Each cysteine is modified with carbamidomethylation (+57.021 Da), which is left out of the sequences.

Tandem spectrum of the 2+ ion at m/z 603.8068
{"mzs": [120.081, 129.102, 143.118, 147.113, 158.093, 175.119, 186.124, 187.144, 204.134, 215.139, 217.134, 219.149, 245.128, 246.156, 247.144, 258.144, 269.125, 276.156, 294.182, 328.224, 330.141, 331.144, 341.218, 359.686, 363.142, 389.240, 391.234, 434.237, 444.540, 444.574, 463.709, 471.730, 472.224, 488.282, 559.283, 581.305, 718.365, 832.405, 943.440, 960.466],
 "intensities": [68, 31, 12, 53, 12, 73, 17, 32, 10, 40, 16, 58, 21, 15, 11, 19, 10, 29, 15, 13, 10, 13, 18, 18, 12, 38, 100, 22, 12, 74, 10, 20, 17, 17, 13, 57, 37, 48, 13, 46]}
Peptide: FVQNHFTSAR
How sure: high, 99%
Not ruled out: none
Error: +4.1 ppm
Measured neutral mass: 1205.599 Da
Stretches of unproven order: F1-V2, T7-S8
Marked peaks: y1 (175.119), y2 (246.156), y4 (434.237), y5 (581.305), y6 (718.365), y6²⁺ (359.686), y7 (832.405), y8 (960.466), b2 (247.144), y1-NH3 (158.093), y8-H2O²⁺ (471.730), b4-NH3 (472.224), b8-H2O (943.440), a2 (219.149), immonium F (120.081)

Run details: The sample originates from Homo sapiens. Conditions of this sample: clinical group: histologically normal; time: adult; material: heart; extract: basic reversed-phase peptide fractionation; method: basic reversed-phase fractionation, LTQ Orbitrap Elite; fraction: 17. Fragmented using HCD.